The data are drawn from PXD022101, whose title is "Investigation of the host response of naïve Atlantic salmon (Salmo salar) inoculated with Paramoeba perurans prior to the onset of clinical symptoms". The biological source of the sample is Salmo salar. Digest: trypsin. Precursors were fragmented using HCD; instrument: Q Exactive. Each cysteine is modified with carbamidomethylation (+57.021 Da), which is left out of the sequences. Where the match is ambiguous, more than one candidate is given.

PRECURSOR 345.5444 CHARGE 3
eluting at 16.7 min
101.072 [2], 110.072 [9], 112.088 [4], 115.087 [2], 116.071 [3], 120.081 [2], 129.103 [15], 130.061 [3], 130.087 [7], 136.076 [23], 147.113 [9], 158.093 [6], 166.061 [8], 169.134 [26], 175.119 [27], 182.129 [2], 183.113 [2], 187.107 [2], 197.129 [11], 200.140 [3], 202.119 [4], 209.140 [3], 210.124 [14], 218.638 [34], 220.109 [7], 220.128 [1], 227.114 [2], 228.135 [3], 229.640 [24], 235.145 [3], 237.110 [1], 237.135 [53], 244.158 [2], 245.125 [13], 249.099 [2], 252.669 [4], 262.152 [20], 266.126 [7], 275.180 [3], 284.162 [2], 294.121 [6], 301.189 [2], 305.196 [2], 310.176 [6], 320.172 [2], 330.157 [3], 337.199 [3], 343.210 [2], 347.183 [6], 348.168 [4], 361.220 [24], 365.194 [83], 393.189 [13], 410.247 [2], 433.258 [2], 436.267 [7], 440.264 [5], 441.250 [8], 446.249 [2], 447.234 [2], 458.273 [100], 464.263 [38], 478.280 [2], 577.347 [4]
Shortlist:
* VHQVLPVSR (strong, 90%)
Modified residues: none; Molecular formula: C46H79N15O12; Error: +7.8 ppm; Intensity explained: 73%; Bonds covered: 7 of 8; Protein: Complement component C6 (CO6, C0H9G0); Location: 320-328; Protein's organism: Salmo salar; Observed mass: 1033.611 Da; Order taken from the database: V1-H2
Annotated peaks:
458.273: y4
365.194: b3
237.135: b2
464.263: b4
175.119: y1
169.134: internal PV-CO
229.640: y4++
361.220: y3
262.152: y2
245.125: y2-NH3
197.129: internal PV
110.072: immonium H
441.250: y4-NH3
266.126: internal HQ
436.267: a4
347.183: b3-H2O
158.093: y1-NH3
440.264: y4-H2O
112.088: immonium R-NH3
348.168: b3-NH3
577.347: b5
228.135: internal QV
337.199: a3
200.140: internal QV-CO
209.140: a2
101.072: immonium Q
187.107: internal VS
284.162: internal PVS
343.210: y3-H2O
447.234: b4-NH3
446.249: b4-H2O
478.280: internal HQVL